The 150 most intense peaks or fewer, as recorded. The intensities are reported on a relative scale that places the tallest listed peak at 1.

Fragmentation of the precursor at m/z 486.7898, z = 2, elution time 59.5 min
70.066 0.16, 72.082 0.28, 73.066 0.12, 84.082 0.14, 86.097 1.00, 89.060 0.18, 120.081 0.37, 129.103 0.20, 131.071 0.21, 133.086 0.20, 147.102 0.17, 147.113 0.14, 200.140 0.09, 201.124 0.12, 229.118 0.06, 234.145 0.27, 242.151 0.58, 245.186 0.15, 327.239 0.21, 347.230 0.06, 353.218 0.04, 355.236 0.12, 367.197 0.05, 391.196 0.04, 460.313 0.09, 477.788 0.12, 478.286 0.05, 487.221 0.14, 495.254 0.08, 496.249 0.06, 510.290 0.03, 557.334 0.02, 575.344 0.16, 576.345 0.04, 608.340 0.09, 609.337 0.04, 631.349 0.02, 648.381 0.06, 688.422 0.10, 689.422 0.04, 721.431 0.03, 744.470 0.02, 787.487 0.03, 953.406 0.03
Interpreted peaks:
y1: 147.113
y2: 234.145
y3: 347.230
y4: 460.313
y5: 575.344
y6: 688.422
y7: 787.487
y1-H2O: 129.103
y5-H2O: 557.334
b5-H2O: 495.254
b5-NH3: 496.249
b6-H2O: 608.340
b7-H2O: 721.431
p-H2O++: 477.788
internal IS: 201.124
internal ID: 229.118
V immonium: 72.082
K-NH3 immonium: 84.082
L/I immonium: 86.097
p-H2O++ 13C: 478.286
y5 13C: 576.345
y6 13C: 689.422
Sequence: QGVIDLISK, 99%
Mods: none
Molecular formula: C43H77N11O14
Error: -0.1 ppm
Intensity explained: 51%
Protein: Putative E3 ubiquitin-protein ligase protein PFF1365c (PFF1365c, C6KTB7)
Order taken from the database: Q1-G2

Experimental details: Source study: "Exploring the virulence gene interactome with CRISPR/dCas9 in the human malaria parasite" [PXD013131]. The biological material was derived from Plasmodium falciparum 3D7. Proteolysis was carried out with trypsin. Spectra from Q Exactive HF-X, fragmentation method HCD.